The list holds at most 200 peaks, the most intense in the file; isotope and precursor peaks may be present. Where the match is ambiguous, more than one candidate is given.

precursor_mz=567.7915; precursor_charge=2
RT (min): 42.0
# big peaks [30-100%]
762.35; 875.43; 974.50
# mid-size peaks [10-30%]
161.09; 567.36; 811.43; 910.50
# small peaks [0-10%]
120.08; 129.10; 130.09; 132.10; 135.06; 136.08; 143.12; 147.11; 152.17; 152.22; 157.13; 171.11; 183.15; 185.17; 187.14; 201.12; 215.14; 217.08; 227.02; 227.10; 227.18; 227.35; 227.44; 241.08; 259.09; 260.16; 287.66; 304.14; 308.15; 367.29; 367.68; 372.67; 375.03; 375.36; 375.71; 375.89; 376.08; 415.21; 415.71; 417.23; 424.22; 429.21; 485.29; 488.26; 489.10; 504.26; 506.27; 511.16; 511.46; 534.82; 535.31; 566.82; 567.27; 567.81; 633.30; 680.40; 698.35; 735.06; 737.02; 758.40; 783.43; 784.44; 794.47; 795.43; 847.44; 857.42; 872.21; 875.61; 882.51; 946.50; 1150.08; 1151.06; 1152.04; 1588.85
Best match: RM[+15.9949]ISEELVAA, confident, 99%
Share of listed intensity explained: 76% | Backbone bonds with an ion: 6 of 9 | Protein: Leucine-rich repeat and WD repeat-containing protein 1 (LRWD1, Q9UFC0) | Location: 193-202 | Order not fixed by the main ion series: R1-I3
Peak annotations:
  143.12 int VA-CO
  161.09 y2
  171.11 int VA
  201.12 int IS
  217.08 int SE
  241.08 int EE-H2O
  259.09 int EE
  260.16 y3
  308.15 b5-H2O²⁺
  372.67 b6-H2O²⁺
  417.23 b3
  429.21 b7-H2O²⁺
  504.26 b4
  633.30 b5
  698.35 b6-CH4SO
  762.35 b6
  811.43 b7-CH4SO
  847.44 a7
  857.42 b7-H2O
  875.43 b7
  910.50 b8-CH4SO
  946.50 a8
  974.50 b8

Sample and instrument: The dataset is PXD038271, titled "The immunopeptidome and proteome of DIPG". The sample was taken from Homo sapiens. Experimental condition: strain: SU-DIPG35; material: cultured cells; health: diffuse intrinsic pontine glioma; medium: tumor stem medium; extract: HLA-A2 peptide pull-down (BB7.2); method: Q Exactive Plus, nanoLC-MS/MS DDA. No protease was added before measurement.